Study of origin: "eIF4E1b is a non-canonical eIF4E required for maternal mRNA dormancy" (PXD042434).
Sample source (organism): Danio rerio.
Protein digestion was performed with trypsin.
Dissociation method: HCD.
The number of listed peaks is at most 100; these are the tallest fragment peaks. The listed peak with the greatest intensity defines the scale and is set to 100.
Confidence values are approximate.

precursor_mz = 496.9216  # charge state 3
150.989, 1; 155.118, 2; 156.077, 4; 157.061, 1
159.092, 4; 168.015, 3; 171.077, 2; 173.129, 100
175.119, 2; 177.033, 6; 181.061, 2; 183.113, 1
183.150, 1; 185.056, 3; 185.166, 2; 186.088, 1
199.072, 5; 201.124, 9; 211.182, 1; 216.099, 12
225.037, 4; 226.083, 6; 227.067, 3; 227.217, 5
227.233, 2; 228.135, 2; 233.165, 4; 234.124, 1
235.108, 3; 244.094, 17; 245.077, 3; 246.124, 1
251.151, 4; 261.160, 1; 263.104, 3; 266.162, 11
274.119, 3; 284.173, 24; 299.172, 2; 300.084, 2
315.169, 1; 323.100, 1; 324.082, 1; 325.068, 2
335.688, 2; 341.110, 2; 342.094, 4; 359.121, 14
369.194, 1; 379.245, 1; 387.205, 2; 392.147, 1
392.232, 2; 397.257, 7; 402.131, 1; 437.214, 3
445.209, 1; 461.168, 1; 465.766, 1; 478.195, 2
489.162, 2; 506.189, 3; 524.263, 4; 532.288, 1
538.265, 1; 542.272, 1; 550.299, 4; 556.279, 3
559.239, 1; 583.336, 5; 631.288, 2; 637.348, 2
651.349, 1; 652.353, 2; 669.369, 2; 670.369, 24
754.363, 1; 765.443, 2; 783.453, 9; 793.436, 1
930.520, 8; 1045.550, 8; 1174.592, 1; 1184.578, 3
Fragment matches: 159.092 (immonium W); 173.129 (a2); 183.113 (b2-H2O); 201.124 (b2); 216.099 (internal NE-CO); 226.083 (internal NE-H2O); 227.067 (internal ED-H2O); 228.135 (internal IN); 233.165 (internal FL-CO); 235.108 (internal DF-CO); 244.094 (internal NE); 245.077 (internal ED); 246.124 (internal SW-CO); 251.151 (internal IH); 261.160 (internal FL); 263.104 (internal DF); 266.162 (y2-H2O); 274.119 (internal SW); 284.173 (y2); 315.169 (b3); 335.688 (y5^2); 341.110 (internal NED-H2O); 359.121 (internal NED); 369.194 (internal LSW-H2O); 379.245 (y3-H2O); 387.205 (internal LSW); 392.147 (internal EDF); 392.232 (y6^2); 397.257 (y3); 465.766 (y7^2); 506.189 (internal NEDF); 524.263 (internal SWIH); 559.239 (b5); 583.336 (y4); 652.353 (y5-H2O); 670.369 (y5); 765.443 (y6-H2O); 783.453 (y6); 930.520 (y7); 1045.550 (y8); 1174.592 (y9)
Sequence: SINEDFLSWIHK
Confidence: 99%
Formula: C69H101N17O20
Theoretical neutral mass: 1487.7409 Da
Error: +1.4 ppm
Intensity explained: 77%
Bonds covered: 9 of 11
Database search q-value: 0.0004
Measured neutral mass: 1487.743 Da
Order taken from the database: S1-I2, H11-K12